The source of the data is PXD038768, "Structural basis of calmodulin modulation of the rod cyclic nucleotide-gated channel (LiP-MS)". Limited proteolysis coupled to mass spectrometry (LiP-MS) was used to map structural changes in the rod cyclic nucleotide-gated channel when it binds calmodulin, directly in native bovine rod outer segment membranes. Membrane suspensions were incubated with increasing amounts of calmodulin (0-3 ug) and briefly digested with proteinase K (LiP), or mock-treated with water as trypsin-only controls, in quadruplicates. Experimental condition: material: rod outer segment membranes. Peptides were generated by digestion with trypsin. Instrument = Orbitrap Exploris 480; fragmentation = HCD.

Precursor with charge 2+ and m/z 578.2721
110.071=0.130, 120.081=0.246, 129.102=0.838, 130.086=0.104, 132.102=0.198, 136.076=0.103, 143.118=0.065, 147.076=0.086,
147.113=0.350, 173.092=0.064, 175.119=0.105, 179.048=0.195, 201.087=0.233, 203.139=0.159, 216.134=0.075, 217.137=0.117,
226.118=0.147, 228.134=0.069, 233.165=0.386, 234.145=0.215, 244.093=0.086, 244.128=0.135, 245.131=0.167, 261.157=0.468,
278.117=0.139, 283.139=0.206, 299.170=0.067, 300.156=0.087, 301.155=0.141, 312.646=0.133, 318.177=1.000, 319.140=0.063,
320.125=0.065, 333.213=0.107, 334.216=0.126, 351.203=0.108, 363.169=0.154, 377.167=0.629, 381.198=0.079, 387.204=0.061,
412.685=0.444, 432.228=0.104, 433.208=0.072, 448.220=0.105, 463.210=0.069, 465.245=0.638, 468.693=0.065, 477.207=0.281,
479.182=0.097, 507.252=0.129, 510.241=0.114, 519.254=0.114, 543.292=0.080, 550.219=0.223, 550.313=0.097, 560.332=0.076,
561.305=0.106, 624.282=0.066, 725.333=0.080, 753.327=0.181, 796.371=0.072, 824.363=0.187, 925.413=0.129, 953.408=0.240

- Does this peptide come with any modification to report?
  The answer is no.

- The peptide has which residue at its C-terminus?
  Leucine or isoleucine, symbol L/I.

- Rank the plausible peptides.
  RSHENEAEAL 0.99

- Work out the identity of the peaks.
  imm. H at 110.071 | y1 at 132.102 | y2 at 203.139 | b5²⁺ at 312.646 | b6²⁺ at 377.167 | b3 at 381.198 | b7²⁺ at 412.685 | b8-NH3²⁺ at 468.693 | b8²⁺ at 477.207 | b4 at 510.241 | b5 at 624.282 | a6 at 725.333 | b6 at 753.327 | a7 at 796.371 | b7 at 824.363 | a8 at 925.413 | b8 at 953.408